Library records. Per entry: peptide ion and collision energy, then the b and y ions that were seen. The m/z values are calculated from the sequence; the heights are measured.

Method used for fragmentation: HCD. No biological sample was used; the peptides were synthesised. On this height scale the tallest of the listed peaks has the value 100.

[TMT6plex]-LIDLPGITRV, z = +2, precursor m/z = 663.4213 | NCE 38
274.187	3	y2+
343.254	42	b1+
375.235	3	y3+
456.338	14	b2+
545.341	2	y5+
571.365	100	b3+
604.882	15	b9++
642.393	22	y6+
684.449	30	b4+
755.477	71	y7+
781.502	1	b5+
838.524	18	b6+
870.504	9	y8+
951.608	6	b7+
983.588	12	y9+
1052.655	2	b8+

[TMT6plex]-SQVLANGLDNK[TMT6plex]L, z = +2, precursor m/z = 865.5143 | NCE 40
317.202	42	b1+
445.261	100	b2+
489.360	20	y2+
544.329	76	b3+
603.403	48	y3+
657.413	48	b4+
718.430	15	y4+
728.450	27	b5+
799.967	2	b11++
831.514	2	y5+
842.493	17	b6+
888.535	11	y6+
899.515	14	b7+
1002.578	8	y7+
1012.599	5	b8+
1073.615	15	y8+
1127.626	9	b9+
1186.699	8	y9+
1241.669	3	b10+

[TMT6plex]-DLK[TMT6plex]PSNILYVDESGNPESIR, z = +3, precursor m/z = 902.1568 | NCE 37
175.119	16	y1+
288.203	3	y2+
345.197	17	b1+
375.235	12	y3+
408.273	18	b3++
456.800	2	b4++
458.281	7	b2+
500.316	7	b5++
504.278	1	y4+
557.337	100	b6++
601.330	14	y5+
613.879	76	b7++
670.421	73	b8++
715.373	4	y6+
751.953	29	b9++
772.395	9	y7+
801.487	8	b10++
815.539	10	b3+
859.000	16	b11++
859.427	19	y8+
923.522	5	b12++
967.038	2	b13++
988.469	33	y9+
995.549	1	b14++
1052.570	4	b15++
1103.496	31	y10+
1113.667	7	b6+
1124.095	1	y18++
1180.637	2	y19++
1202.565	23	y11+
1226.751	3	b7+
1265.676	2	b19++
1339.835	3	b8+
1365.628	27	y12+
1478.712	13	y13+
1591.796	2	y14+
1889.924	4	y17+